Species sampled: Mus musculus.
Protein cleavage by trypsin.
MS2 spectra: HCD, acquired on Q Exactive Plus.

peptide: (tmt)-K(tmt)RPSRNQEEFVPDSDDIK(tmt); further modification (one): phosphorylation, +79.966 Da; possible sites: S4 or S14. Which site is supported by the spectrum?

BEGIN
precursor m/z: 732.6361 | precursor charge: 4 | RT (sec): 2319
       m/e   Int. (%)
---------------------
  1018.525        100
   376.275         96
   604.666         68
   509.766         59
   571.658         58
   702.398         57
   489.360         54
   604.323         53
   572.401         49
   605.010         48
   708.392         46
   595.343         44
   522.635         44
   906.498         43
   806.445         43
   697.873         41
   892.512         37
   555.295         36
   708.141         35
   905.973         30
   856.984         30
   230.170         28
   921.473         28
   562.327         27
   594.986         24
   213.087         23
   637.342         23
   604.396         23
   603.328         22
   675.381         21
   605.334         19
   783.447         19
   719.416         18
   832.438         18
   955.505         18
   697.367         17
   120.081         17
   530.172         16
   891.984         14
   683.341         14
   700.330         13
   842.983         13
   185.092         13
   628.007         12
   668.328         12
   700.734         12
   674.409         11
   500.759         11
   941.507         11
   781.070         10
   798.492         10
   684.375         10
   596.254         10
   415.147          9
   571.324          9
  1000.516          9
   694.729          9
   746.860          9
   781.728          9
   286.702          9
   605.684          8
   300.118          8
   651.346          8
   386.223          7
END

Modification at S4 explains y7++ at 509.766, b10+++ at 604.323 and y7+ at 1018.525; modification at S14 does not. The modification is placed on S4, which gives (tmt)-K(tmt)RPS(ph)RNQEEFVPDSDDIK(tmt).

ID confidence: confident
Fragment ions: 120.081 -> immonium F, 185.092 -> internal PD-CO, 213.087 -> internal PD, 230.170 -> cleaved tag, 300.118 -> internal PDS, 376.275 -> y1+, 415.147 -> internal PDSD, 489.360 -> y2+, 500.759 -> y7-H2O++, 509.766 -> y7++, 530.172 -> internal PDSDD, 555.295 -> b9+++, 604.323 -> b10+++, 637.342 -> b11+++, 708.141 -> parent-H3PO4++++, 708.392 -> parent-H3PO4++++ isotope, 719.416 -> y4+, 783.447 -> b9-H3PO4++, 806.445 -> y5+, 832.438 -> b9++, 856.984 -> b10-H3PO4++, 905.973 -> b10++, 921.473 -> y6+, 955.505 -> b11++, 1000.516 -> y7-H2O+, 1018.525 -> y7+